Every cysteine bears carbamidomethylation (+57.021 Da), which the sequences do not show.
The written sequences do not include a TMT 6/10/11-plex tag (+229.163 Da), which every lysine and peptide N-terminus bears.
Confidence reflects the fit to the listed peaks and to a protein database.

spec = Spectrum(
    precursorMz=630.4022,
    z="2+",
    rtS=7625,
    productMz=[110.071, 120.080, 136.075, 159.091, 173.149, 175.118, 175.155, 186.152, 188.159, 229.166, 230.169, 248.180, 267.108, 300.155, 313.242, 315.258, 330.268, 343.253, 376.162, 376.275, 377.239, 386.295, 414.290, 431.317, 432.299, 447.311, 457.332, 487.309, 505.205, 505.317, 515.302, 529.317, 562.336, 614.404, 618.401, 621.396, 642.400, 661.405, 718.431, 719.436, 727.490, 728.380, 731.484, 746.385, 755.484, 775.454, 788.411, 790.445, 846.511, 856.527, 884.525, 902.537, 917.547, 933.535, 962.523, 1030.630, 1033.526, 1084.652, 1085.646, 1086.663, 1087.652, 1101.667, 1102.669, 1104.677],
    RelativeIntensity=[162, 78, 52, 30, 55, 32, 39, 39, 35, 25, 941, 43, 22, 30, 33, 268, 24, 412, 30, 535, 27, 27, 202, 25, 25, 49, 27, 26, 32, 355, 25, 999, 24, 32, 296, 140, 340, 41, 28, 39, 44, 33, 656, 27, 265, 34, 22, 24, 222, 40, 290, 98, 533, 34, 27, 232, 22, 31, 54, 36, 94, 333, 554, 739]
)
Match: LADLLEK (secure)
Modified residues: only the fixed ones | Formula: C52[13C]8H104N10[15N]2O16 | Matched intensity: 66% | Cleavages seen: 6 of 6 | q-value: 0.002 | Precursor neutral mass: 1258.790 Da
Fragment ions: 230.169 = intact tag | 300.155 = internal-ADL | 315.258 = a(1) | 343.253 = b(1) | 376.275 = y(1) | 386.295 = a(2) | 414.290 = b(2) | 487.309 = y(2)-H2O | 505.317 = y(2) | 529.317 = b(3) | 614.404 = a(4) | 618.401 = y(3) | 621.396 = precursor-H2O++ | 642.400 = b(4) | 727.490 = a(5) | 731.484 = y(4) | 755.484 = b(5) | 846.511 = y(5) | 856.527 = a(6) | 884.525 = b(6) | 917.547 = y(6)
Looks chimeric with: FIIDGWHEVDAK (3+), giving 447.311 = y(2) | 562.336 = y(3) | 661.405 = y(4) | 718.431 = b(4) | 775.454 = b(5) | 790.445 = y(5)

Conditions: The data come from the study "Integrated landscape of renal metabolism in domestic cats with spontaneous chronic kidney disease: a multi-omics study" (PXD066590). The analysed material came from Felis catus. Sample conditions: material: kidney cortex. Digested with trypsin. Recorded on Orbitrap Fusion Lumos.